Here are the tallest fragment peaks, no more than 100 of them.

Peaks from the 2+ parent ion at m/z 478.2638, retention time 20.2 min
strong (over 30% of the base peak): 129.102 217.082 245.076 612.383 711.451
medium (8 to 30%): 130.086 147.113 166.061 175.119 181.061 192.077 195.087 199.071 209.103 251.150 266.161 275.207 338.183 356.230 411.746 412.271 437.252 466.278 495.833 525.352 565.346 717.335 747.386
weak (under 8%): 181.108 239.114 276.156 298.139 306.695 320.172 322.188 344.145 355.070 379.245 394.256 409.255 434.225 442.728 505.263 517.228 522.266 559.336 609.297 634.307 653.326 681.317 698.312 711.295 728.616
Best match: DEVSLHKK - firm, 99%
Modifications: none | Elemental formula: C41H70N12O14 | Calculated monoisotopic mass: 954.5134 Da | Error: -0.4 ppm | Bond coverage: 6 of 7 | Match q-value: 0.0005 | Neutral mass: 954.513 Da
Annotation:
y1-18	129.102
y1-17	130.086
y1	147.113
a2	217.082
b2	245.076
int(LH)	251.150
int(HK)	266.161
y2	275.207
y5^2+	306.695
int(SLH-18)	320.172
int(SLH)	338.183
b3	344.145
y6^2+	356.230
int(LHK)	379.245
y3-18	394.256
y7-18^2+	411.746
y3	412.271
int(VSLH)	437.252
int(SLHK)	466.278
y4	525.352
y5	612.383
a6	653.326
b6	681.317
y6	711.451

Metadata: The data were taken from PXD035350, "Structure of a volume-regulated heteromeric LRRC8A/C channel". Species listed for the study: Homo sapiens and Mus musculus. Protease: trypsin. The spectra were recorded on Orbitrap Exploris 480.